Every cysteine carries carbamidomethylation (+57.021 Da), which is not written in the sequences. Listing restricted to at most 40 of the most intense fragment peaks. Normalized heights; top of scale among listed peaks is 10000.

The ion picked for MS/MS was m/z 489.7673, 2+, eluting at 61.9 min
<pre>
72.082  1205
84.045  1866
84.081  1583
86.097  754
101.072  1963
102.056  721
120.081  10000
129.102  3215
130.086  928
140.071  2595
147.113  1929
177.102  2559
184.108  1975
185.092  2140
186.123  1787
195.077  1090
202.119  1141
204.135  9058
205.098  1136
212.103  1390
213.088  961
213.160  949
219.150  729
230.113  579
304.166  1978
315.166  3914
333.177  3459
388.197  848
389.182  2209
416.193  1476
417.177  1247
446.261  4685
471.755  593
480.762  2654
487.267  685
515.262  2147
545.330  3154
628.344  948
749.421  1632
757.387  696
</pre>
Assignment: QTGFVLEGK - confident
PTMs: none; Chemical formula: C44H71N11O14; Explained intensity: 85%; Cleavages seen: 6 of 8; Protein: Small ribosomal subunit protein uS2 (rps-0, P46769); Location: 192-200; Species: Caenorhabditis elegans; Precursor neutral mass: 977.520 Da
Ions assigned: 147.113 = y1 | 204.135 = y2 | 333.177 = y3 | 446.261 = y4 | 545.330 = y5 | 749.421 = y7 | 230.113 = b2 | 129.102 = y1-H2O | 130.086 = y1-NH3 | 186.123 = y2-H2O | 315.166 = y3-H2O | 212.103 = b2-H2O | 213.088 = b2-NH3 | 416.193 = b4-H2O | 417.177 = b4-NH3 | 515.262 = b5-H2O | 628.344 = b6-H2O | 757.387 = b7-H2O | 101.072 = a1 | 202.119 = a2 | 480.762 = precursor-H2O++ | 177.102 = int. GF-CO | 205.098 = int. GF | 213.160 = int. VL | 304.166 = int. GFV | 72.082 = V immonium | 84.045 = E-H2O immonium | 84.081 = K-NH3 immonium | 86.097 = L/I immonium | 102.056 = E immonium | 120.081 = F immonium

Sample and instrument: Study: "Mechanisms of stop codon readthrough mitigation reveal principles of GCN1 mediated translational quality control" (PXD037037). Species in the dataset: Caenorhabditis elegans and Homo sapiens. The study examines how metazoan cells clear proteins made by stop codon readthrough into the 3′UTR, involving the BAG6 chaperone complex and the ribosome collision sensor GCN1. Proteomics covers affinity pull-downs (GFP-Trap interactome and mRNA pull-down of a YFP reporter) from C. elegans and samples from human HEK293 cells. The protein sample was treated with trypsin for digestion. Which instrument and fragmentation? Q Exactive HF and HCD.